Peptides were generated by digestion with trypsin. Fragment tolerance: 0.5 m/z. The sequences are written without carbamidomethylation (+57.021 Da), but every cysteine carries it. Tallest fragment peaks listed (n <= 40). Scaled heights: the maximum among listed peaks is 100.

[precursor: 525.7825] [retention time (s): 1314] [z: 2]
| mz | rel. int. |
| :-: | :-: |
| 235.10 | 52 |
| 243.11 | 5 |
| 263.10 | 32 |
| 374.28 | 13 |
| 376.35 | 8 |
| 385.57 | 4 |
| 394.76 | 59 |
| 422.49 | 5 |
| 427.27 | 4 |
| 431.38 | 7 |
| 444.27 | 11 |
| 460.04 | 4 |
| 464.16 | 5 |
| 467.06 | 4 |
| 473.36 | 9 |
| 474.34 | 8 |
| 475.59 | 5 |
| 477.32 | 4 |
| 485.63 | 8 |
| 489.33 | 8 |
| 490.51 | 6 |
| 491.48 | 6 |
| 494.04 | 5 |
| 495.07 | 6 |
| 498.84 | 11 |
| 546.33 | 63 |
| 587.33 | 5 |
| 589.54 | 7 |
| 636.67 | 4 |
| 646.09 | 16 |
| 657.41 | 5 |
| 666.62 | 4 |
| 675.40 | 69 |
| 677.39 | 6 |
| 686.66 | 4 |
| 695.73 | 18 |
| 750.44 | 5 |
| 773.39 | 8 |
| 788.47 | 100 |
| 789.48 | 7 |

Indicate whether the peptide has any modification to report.
Nope.

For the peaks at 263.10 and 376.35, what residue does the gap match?
Gap 113.25: leucine or isoleucine (L/I), residue mass 113.08.

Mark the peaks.
374.28 [y3], 489.33 [y4], 546.33 [y5], 675.40 [y6], 788.47 [y7], 394.76 [y7^2], 444.27 [y8^2], 263.10 [b2], 376.35 [b3], 677.39 [b6], 657.41 [y6-18], 235.10 [a2], 477.32 [a4], 789.48 [y7+i]

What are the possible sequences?
YVIEGDAKR
Chance of being right: 99%